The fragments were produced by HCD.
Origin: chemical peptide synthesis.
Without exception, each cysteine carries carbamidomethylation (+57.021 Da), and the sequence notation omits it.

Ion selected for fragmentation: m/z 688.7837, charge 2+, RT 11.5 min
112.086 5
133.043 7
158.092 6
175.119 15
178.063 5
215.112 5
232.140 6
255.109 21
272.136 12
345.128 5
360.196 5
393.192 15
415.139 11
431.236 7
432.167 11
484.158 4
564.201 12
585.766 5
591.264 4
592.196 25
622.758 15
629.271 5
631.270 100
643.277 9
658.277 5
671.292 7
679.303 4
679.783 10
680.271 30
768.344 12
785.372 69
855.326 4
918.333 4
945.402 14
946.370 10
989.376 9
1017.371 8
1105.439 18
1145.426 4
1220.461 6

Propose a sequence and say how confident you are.
DRCCPPCAQGR
Est. probability: 99%

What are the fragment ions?
y1 at 175.119, y2 at 232.140, y3 at 360.196, y4 at 431.236, y5 at 591.264, y7 at 785.372, y7++ at 393.192, y8 at 945.402, y9 at 1105.439, y10++ at 631.270, b2 at 272.136, b3 at 432.167, b4 at 592.196, b5++ at 345.128, b8 at 1017.371, b9 at 1145.426, y1-NH3 at 158.092, y2-NH3 at 215.112, y6-NH3 at 671.292, y7-NH3 at 768.344, y10-NH3++ at 622.758, b2-NH3 at 255.109, b3-NH3 at 415.139, a4 at 564.201, a8 at 989.376, prec-H2O++ at 679.783, prec-NH3++ at 680.271, Imm-R-NH3 at 112.086, Imm-C(cam) at 133.043

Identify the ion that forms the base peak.
That peak, m/z 631.270, is y10++: the last 10 residues (RCCPPCAQGR), charge 2+.

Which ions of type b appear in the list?
b2, b3, b4, b5, b8 and b9.

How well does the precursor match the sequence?
From the calculated m/z, 688.7845, an error of -1.1 ppm follows.

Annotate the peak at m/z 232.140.
The ion y2 gives the peak at m/z 232.140; it corresponds to the last 2 residues (GR), charge 1+.